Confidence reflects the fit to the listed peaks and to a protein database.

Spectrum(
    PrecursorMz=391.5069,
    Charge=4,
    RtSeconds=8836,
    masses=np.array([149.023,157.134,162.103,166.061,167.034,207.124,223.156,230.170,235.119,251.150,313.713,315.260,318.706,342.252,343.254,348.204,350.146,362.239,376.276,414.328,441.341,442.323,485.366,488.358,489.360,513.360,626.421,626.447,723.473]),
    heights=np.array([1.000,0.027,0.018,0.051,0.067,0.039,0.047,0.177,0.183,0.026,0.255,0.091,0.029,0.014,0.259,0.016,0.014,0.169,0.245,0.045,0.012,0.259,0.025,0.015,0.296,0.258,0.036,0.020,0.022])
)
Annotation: 376.276 is y1 +K[TMT6plex]; 489.360 is y2 +I; 626.421 is y3 +H; 313.713 is y3(2+); 723.473 is y4 +P; 362.239 is y4(2+); 343.254 is b1 +[TMT6plex]-L; 442.323 is b2 +V; 513.360 is b3 +A; 626.447 is b4 +I; 315.260 is a1; 414.328 is a2; 485.366 is a3; 207.124 is int PH-28; 223.156 is int HI-28; 235.119 is int PH; 251.150 is int HI; 348.204 is int PHI; 350.146 is int DPH; 230.170 is cleaved tag
Sequence: [TMT6plex]-LVAIVDPHIK[TMT6plex]
ID confidence: high
Lower-ranked matches: none in contention
PTMs: a TMT 6/10/11-plex tag on the N-terminus and a TMT 6/10/11-plex tag on K10
Formula: C68[13C]8H129N15[15N]2O17
Bonds covered: 8 of 9
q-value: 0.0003
Source protein: Neutral alpha-glucosidase AB (GANAB, Q14697)
Position in protein: 463-472
Order not shown by the fragments: V5-D6

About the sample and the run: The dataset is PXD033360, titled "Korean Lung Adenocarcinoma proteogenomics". The biological material was derived from Homo sapiens. Recorded for this sample: material: lung tissue; clinical group: never-smoker lung adenocarcinoma without EGFR or ALK alteration; extract: tryptic peptides, high-pH reversed-phase fraction, global proteome; fraction: 21. Digestion enzyme: trypsin. Precursors were fragmented using HCD; instrument: Q Exactive.